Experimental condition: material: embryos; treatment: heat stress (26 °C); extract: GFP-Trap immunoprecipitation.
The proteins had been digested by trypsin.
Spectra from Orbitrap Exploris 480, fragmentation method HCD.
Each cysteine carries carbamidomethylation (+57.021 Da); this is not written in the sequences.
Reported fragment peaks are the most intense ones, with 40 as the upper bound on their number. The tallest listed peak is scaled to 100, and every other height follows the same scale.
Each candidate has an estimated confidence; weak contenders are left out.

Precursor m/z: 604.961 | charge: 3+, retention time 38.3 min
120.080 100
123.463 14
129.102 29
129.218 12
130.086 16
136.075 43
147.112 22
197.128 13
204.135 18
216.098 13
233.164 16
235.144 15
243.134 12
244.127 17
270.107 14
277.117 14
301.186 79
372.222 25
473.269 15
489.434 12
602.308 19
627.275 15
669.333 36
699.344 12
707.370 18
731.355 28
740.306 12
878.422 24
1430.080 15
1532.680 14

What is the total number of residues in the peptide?
Residue count: 17.

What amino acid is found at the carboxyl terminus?
K = lysine.

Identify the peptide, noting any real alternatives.
YVGQATVSEFEETAPGK
Assignment confidence: confident, 99%

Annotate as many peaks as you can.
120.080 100 immonium F
123.463 14 ?
129.102 29 y1-H2O+
129.218 12 ?
130.086 16 y1-NH3+
136.075 43 immonium Y
147.112 22 y1+
197.128 13 ?
204.135 18 y2+
216.098 13 ?
233.164 16 ?
235.144 15 a2+
243.134 12 ?
244.127 17 ?
270.107 14 ?
277.117 14 EF internal
301.186 79 y3+
372.222 25 y4+
473.269 15 y5+
489.434 12 ?
602.308 19 y6+
627.275 15 ?
669.333 36 ?
699.344 12 ?
707.370 18 ?
731.355 28 y7+
740.306 12 ?
878.422 24 y8+
1430.080 15 ?
1532.680 14 ?